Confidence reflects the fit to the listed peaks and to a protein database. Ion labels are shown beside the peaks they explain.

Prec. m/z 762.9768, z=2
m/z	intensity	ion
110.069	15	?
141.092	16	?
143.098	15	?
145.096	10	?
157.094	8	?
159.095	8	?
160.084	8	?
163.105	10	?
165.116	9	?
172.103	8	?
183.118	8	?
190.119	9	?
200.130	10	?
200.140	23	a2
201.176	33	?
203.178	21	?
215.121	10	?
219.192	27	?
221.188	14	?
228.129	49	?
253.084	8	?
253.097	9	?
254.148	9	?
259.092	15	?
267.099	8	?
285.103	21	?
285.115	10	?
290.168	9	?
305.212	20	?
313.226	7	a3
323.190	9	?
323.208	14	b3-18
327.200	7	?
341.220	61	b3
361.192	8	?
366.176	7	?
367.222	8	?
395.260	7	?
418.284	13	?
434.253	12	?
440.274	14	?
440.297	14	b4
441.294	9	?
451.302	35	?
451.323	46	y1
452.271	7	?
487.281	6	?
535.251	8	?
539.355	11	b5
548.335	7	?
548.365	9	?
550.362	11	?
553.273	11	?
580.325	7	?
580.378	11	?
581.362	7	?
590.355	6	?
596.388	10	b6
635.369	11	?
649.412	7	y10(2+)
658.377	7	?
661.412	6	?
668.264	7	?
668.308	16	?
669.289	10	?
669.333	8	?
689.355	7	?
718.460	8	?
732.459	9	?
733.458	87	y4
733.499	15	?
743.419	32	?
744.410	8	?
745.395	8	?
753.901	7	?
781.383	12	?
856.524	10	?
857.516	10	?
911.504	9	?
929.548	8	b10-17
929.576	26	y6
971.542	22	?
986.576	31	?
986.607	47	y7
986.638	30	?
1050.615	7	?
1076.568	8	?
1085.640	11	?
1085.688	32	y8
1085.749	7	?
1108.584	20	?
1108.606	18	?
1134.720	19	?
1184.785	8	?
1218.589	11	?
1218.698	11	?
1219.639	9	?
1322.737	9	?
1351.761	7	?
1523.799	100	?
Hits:
1. NILVVGPVPGQK(itraq8)	0.99
Mass error: +3.2 ppm | Matched intensity: 26% | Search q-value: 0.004 | Residues whose order the peaks leave open: N1-I2, P7-V8, P9-Q11

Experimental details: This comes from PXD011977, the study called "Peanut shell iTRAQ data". The material is from Arachis hypogaea. The sample: run type: fraction series; material: shell; extract: high-pH reversed-phase peptide fraction; itraq channels: mixed treatment conditions. The proteins had been digested by trypsin. Instrument for these spectra: TripleTOF 5600.